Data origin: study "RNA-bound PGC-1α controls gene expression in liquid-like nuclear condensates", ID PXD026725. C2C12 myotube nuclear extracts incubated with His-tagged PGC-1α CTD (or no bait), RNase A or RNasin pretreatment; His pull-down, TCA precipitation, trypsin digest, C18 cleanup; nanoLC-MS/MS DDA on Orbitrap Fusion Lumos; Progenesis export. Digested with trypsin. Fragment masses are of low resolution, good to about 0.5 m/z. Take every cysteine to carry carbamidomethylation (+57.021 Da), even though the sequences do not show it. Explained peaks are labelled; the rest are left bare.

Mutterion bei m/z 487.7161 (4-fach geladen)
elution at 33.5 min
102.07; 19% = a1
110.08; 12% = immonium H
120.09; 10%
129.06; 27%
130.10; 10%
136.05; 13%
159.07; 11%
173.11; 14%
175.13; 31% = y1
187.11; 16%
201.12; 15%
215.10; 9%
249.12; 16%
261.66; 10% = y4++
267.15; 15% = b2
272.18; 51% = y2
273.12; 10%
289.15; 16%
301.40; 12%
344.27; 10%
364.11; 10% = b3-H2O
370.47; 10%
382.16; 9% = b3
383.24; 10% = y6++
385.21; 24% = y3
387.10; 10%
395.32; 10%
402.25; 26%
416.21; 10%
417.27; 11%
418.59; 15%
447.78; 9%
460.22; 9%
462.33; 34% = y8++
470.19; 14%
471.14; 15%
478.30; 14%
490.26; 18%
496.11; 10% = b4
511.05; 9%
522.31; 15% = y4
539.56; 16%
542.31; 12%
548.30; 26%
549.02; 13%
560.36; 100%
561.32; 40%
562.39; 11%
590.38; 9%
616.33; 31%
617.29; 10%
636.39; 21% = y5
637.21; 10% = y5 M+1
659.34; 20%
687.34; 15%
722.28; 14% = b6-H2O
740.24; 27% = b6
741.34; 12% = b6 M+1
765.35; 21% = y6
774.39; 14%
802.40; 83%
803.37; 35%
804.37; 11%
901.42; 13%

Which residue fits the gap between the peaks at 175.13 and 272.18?
That is a gap of 97.05, so it matches proline (P) (residue mass 97.05).

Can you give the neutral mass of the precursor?
Neutral mass = 4 × (m/z − 1.00728) = 1946.835 Da.

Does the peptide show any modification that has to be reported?
No modifications to list.

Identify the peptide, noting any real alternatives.
EHDNEDLGDSAENHLPR
Probability correct: 0.99

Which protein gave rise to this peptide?
Histidine-rich calcium-binding protein (Hrc, Q9WVE4), residues 120 to 136.